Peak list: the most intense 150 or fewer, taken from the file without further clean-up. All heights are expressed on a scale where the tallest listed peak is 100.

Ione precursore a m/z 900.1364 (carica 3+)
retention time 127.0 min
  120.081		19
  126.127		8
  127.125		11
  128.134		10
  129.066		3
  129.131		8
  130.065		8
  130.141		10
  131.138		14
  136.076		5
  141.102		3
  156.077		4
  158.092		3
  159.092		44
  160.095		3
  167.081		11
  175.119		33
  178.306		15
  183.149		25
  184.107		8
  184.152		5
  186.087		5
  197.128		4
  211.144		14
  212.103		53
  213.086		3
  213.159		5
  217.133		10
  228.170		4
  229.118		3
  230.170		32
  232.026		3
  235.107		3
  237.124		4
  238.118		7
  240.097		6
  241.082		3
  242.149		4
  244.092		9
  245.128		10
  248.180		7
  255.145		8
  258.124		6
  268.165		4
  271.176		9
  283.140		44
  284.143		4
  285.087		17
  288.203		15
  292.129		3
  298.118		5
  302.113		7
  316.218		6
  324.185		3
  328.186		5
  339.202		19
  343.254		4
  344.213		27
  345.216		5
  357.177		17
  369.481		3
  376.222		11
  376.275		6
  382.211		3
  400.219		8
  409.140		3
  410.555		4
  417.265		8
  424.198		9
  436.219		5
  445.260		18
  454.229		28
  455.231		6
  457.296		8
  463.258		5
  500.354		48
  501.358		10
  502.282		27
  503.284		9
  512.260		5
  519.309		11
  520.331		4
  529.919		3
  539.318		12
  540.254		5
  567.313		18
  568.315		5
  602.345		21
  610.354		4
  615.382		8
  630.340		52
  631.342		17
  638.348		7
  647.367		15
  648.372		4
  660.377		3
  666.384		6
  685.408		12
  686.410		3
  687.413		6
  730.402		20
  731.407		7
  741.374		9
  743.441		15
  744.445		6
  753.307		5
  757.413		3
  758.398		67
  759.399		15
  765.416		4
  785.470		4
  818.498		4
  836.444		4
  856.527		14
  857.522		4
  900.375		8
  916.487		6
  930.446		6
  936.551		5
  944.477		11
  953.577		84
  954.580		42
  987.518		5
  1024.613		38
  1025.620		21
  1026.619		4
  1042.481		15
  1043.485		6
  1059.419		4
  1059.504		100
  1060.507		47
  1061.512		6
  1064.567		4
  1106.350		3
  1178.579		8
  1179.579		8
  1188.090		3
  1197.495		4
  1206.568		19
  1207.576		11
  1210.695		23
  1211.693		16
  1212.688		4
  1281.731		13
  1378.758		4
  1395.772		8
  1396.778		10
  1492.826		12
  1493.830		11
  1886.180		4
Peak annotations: 1059.504 = b7; 953.577 = y8; 758.398 = b5; 212.103 = int(PN); 630.340 = b4; 500.354 = y4; 1060.507 = b7 isotope; 159.092 = immonium W; 283.140 = int(PNA); 954.580 = y8 isotope; 1024.613 = y9; 175.119 = y1; 230.170 = cleaved tag; 454.229 = int(PLQD); 344.213 = b1; 502.282 = b3; 183.149 = int(PL-CO); 1210.695 = y10; 602.345 = a4; 1025.620 = y9 isotope; 730.402 = a5; 120.081 = immonium F; 339.202 = int(PLQ); 1206.568 = b8; 567.313 = int(PLQDL); 445.260 = b2; 357.177 = int(LQD); 631.342 = b4 isotope; 1211.693 = y10 isotope; 1042.481 = b7-NH3; 743.441 = y6; 288.203 = y2; 759.399 = b5 isotope; 211.144 = int(PL); 131.138 = reporter ion; 856.527 = y7; 1281.731 = y11; 1492.826 = y13; 944.477 = b6; 1207.576 = b8 isotope; 127.125 = reporter ion; 1493.830 = y13 isotope; 128.134 = reporter ion; 217.133 = int(FP-CO); 130.141 = reporter ion; 1396.778 = y12 isotope; 501.358 = y4 isotope; 245.128 = int(FP); 271.176 = y2-NH3; 503.284 = b3 isotope; 741.374 = b5-NH3; 244.092 = int(QD); 1179.579 = a8 isotope; 126.127 = reporter ion; 1178.579 = a8; 184.107 = int(PN-CO); 129.131 = reporter ion; 615.382 = y5; 417.265 = a2; 1395.772 = y12; 302.113 = int(WD); 731.407 = a5 isotope; 1061.512 = b7 2nd isotope; 258.124 = int(AW); 916.487 = a6; 1043.485 = b7-NH3 isotope; 455.231 = int(PLQD) isotope; 744.445 = y6 isotope; 666.384 = int(PLQDLV); 316.218 = a1; 328.186 = int(DLV); 540.254 = int(PNAWA); 345.216 = b1 isotope; 184.152 = int(PL-CO) isotope; 568.315 = int(PLQDL) isotope; 186.087 = int(GQ); 936.551 = y8-NH3; 213.159 = int(LV); 284.143 = int(PNA) isotope; 1378.758 = y12-NH3; 1026.619 = y9 2nd isotope; 242.149 = int(LQ); 1212.688 = y10 2nd isotope; 229.118 = int(DL); 158.092 = y1-NH3; 160.095 = immonium W isotope
Likeliest peptide: (+229.16)-NTGQQWDFPNAWAPLQDLVIR - very strong
Formula: C121[13C]4H185N32[15N]O34; Precursor mass error: +0.3 ppm; Backbone bonds with an ion: 19 of 20

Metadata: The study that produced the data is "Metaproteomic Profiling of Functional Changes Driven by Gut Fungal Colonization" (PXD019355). The sample originates from Mus musculus. Sample details: material: jejunal tissue. Protease: trypsin. Spectra were recorded on Orbitrap Fusion Lumos using HCD fragmentation.